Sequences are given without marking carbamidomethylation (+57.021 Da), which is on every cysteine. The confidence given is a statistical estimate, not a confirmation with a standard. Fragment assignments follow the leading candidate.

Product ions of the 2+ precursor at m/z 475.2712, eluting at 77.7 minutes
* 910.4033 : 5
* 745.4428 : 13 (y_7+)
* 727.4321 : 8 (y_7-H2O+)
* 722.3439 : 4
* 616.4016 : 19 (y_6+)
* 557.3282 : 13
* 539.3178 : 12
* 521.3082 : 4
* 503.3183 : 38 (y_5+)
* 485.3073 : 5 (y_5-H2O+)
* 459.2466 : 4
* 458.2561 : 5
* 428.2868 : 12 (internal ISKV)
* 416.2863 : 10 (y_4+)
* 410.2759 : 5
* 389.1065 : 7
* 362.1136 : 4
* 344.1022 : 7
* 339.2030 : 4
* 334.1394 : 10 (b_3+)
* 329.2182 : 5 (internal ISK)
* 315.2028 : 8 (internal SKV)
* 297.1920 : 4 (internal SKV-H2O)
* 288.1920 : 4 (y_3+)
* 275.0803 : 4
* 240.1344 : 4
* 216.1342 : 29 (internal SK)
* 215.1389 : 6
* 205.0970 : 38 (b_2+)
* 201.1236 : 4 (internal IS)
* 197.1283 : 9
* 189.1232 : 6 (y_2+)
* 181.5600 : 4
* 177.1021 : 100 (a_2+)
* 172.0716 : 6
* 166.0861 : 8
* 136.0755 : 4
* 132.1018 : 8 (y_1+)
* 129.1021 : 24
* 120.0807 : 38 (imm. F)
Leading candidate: GFEISKVGL (very strong, 99%)
PTMs: none | Calculated monoisotopic mass: 948.5280 Da | Precursor error: -0.2 ppm | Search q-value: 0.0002 | Source protein: Vesicular glutamate transporter 1 (SLC17A7, Q9P2U7) | Protein's organism: Homo sapiens | Precursor neutral mass: 948.528 Da | Residues whose order the peaks leave open: G1-F2

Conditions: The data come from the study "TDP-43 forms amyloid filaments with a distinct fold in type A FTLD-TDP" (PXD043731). The sample material stems from Homo sapiens. The peptides result from digestion with chymotrypsin. Fragment spectra were generated by HCD and measured on Orbitrap Eclipse.